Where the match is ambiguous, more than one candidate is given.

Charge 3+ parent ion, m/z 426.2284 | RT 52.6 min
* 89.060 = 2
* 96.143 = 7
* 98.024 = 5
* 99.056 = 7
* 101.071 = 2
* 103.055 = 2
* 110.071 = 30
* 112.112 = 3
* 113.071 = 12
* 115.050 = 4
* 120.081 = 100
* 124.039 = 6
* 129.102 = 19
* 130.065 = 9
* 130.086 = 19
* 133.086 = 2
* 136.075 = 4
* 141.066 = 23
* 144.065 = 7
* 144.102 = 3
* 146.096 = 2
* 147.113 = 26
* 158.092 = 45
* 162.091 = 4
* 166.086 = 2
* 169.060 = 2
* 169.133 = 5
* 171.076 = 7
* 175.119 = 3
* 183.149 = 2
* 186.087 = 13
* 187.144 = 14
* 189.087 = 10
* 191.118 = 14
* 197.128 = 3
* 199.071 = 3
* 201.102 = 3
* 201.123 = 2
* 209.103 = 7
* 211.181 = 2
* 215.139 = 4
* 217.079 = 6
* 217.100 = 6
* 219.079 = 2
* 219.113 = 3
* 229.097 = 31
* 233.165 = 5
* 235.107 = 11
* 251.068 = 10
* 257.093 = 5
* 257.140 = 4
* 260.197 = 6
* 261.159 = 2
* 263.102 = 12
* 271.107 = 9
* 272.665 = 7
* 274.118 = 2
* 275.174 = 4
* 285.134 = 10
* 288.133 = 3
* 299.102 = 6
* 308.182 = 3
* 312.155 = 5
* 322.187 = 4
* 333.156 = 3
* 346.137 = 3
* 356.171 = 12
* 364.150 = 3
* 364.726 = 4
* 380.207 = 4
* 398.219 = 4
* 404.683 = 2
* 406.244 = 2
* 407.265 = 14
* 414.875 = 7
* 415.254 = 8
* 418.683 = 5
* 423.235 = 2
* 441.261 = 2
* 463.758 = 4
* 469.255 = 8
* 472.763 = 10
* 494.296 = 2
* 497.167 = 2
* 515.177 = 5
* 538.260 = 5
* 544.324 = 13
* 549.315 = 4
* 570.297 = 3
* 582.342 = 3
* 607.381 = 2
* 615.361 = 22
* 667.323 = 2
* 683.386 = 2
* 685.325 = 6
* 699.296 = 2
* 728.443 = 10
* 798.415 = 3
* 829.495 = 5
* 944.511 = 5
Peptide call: NAFDTLAHFLK, 99%
Molecular formula: C60H89N15O16
Calculated mass: 1275.6612 Da
Precursor mass error: +1.7 ppm
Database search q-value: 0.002
Explained peaks: 110.071 Imm-H; 120.081 Imm-F; 129.102 y1-H2O; 130.086 y1-NH3; 147.113 y1; 158.092 a2; 169.060 b2-NH3; 186.087 b2; 187.144 internal TL-CO; 191.118 internal AF-CO; 197.128 internal TL-H2O; 209.103 internal AH; 215.139 internal TL; 219.113 internal AF; 233.165 internal FL-CO; 235.107 internal FD-CO; 257.140 internal HF-CO; 260.197 y2; 261.159 internal FL; 263.102 internal FD; 272.665 y4++; 285.134 internal HF; 308.182 y5++; 322.187 internal LAH; 333.156 b3; 346.137 internal FDT-H2O; 356.171 internal AHF; 364.150 internal FDT; 364.726 y6++; 398.219 internal HFL; 406.244 y7-H2O++; 407.265 y3; 415.254 y7++; 423.235 internal TLAH; 463.758 y8-H2O++; 469.255 internal LAHF; 472.763 y8++; 544.324 y4; 615.361 y5; 728.443 y6; 829.495 y7; 944.511 y8

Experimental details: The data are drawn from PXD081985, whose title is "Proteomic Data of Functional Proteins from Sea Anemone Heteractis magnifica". Conditions of this sample: organism: Heteractis magnifica; material: tentacle tissue. Proteolysis: trypsin. Setup: Q Exactive, HCD.